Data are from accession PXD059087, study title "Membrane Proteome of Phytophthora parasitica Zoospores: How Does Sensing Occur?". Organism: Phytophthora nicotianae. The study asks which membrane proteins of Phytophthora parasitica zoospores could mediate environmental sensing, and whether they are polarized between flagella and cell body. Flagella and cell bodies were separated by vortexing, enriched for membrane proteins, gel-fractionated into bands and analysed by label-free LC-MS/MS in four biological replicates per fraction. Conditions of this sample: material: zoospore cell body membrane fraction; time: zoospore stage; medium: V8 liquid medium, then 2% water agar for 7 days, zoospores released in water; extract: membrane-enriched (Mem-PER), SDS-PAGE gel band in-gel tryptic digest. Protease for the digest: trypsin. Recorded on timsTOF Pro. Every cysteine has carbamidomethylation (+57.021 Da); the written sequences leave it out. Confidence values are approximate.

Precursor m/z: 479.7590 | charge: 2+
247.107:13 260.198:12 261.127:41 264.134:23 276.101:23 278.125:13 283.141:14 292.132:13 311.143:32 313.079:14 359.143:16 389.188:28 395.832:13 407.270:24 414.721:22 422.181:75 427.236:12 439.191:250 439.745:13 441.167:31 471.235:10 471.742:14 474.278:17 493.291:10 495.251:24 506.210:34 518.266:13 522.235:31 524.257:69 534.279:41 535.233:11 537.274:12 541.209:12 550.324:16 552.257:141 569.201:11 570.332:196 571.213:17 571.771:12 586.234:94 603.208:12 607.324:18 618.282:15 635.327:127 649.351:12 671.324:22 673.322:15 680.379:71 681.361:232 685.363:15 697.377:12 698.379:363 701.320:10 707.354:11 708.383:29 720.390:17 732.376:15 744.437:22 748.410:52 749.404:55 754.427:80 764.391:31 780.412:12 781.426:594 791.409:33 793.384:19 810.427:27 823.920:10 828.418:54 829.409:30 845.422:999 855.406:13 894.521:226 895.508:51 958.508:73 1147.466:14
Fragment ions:
y2+ +IK	260.198
y3+ +F	407.270
y4+ +Y	570.332
y5+ +Q	698.379
y6+ +M[Oxidation]	845.422
b2+ +IM[Oxidation]	261.127
b3+ +Q	389.188
b4+ +Y	552.257
y5-NH3+	681.361
y6-CH4SO+	781.426
b4-NH3+	535.233
b6-CH4SO+	748.410
a4+	524.257
parent-NH3++	471.235
parent+	958.508
internal QY-CO	264.134
internal M[Oxidation]Q	276.101
internal QY	292.132
internal YF	311.143
internal M[Oxidation]QYF	586.234
ID: IM[Oxidation]QYFIK - firm, 98%
PTMs: oxidation on M2
Molecular formula: C46H71N9O11S
Calculated monoisotopic mass: 957.4994 Da
Precursor mass error: +4.2 ppm
Explained intensity: 62%
Backbone bonds with an ion: 5 of 6
Order taken from the database: I6-K7